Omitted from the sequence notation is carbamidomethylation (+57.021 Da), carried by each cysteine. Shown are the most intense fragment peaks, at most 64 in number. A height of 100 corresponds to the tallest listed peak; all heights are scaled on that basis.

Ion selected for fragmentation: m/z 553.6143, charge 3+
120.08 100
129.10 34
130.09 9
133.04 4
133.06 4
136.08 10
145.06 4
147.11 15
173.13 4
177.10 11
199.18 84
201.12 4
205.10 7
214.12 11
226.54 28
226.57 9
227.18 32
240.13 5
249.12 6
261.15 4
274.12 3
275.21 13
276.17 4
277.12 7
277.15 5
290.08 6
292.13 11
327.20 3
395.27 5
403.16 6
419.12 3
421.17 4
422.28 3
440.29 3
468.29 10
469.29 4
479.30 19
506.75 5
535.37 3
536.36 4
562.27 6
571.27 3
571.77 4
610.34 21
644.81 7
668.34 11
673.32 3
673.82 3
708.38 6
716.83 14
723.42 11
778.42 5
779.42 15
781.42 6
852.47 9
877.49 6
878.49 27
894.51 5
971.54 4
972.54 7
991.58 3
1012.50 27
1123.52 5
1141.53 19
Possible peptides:
1. LLSGFECEIMGFKK 99%
Modified residues: only the fixed ones
Intensity explained: 72%
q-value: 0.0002
Protein: Hydroxyacid dehydrogenase (CBS1_01925, A0ABX5QQI4)
Residues: 162-175
Protein's organism: Fervidobacterium changbaicum
Neutral mass: 1657.821 Da
Order not fixed by the main ion series: none
Identified fragments: 120.08 = imm. F, 129.10 = y1-18, 130.09 = y1-17, 133.04 = imm. C(cam), 145.06 = SG internal, 147.11 = y1, 173.13 = LS-28 internal, 177.10 = GF-28 internal, 199.18 = a2, 201.12 = LS internal, 205.10 = GF internal, 227.18 = b2, 249.12 = FE-28 internal, 274.12 = SGF-18 internal, 275.21 = y2, 276.17 = FK internal, 277.12 = FE internal, 290.08 = EC internal, 292.13 = SGF internal, 403.16 = CEI internal, 419.12 = ECE internal, 421.17 = SGFE internal, 422.28 = y3, 479.30 = y4, 506.75 = y8^2, 562.27 = y9-18^2, 571.27 = y9^2, 571.77 = y9^2+i, 610.34 = y5, 644.81 = y10^2, 673.32 = y11^2, 673.82 = y11^2+i, 716.83 = y12^2, 723.42 = y6, 852.47 = y7, 1012.50 = y8, 1123.52 = y9-18, 1141.53 = y9

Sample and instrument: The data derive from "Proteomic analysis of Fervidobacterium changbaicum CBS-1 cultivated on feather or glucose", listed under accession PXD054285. Biological source: Fervidobacterium changbaicum. Sample details: strain: CBS-1; genome: CP026721. The sample was digested using trypsin. For these measurements the instrument was Orbitrap Exploris 480.